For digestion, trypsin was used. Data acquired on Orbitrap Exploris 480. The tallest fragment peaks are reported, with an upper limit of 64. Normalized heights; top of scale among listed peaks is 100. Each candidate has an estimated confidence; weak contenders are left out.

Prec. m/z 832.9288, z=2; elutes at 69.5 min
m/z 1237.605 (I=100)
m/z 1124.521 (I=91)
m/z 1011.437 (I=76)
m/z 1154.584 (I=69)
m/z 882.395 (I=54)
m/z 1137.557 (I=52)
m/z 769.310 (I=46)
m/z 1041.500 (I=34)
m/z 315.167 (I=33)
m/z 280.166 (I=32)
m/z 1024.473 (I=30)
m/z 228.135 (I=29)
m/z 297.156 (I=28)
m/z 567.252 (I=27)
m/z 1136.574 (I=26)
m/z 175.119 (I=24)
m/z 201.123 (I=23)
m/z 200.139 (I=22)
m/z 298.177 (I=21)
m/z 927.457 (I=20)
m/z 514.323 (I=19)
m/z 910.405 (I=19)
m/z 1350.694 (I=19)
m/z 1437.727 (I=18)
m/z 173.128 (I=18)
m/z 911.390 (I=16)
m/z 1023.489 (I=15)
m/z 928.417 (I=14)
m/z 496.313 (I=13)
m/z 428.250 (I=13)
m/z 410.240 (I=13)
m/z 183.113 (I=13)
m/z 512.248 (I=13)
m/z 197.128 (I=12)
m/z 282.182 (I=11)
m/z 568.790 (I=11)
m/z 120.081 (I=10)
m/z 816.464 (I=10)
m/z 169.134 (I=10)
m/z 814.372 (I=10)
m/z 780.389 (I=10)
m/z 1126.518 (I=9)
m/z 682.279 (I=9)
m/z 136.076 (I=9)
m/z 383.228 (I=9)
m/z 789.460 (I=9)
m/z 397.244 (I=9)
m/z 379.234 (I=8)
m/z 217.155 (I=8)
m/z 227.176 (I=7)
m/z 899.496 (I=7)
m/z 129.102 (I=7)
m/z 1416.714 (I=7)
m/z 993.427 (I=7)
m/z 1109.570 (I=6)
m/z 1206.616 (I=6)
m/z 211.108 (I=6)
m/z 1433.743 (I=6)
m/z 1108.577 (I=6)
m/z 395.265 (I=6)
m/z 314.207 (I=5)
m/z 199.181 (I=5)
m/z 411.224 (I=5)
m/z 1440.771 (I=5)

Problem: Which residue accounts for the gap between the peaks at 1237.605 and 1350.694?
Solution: gap=113.089; residue=leucine or isoleucine (L/I); residue mass=113.084

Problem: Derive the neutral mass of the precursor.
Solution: First m/z − 1.00728, then × 2: 1663.843 Da.

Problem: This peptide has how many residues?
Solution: The peptide is 14 residues long.

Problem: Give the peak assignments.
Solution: 175.119 y1 +R; 567.252 y4 +YND; 682.279 y5 +D; 769.310 y6 +S; 882.395 y7 +I; 1011.437 y8 +E; 1124.521 y9 +L; 1237.605 y10 +L; 1350.694 y11 +I; 1437.727 y12 +S; 228.135 b2 +LN; 315.167 b3 +S; 428.250 b4 +I; 993.427 y8-H2O; 211.108 b2-NH3; 297.156 b3-H2O; 410.240 b4-H2O; 411.224 b4-NH3; 200.139 a2; 173.128 internal SI-CO; 183.113 internal SI-H2O; 199.181 internal IL-CO; 201.123 internal SI; 227.176 internal IL; 314.207 internal SIL; 136.076 imm Y

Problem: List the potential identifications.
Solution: LNSILLEISDYNDR, very strong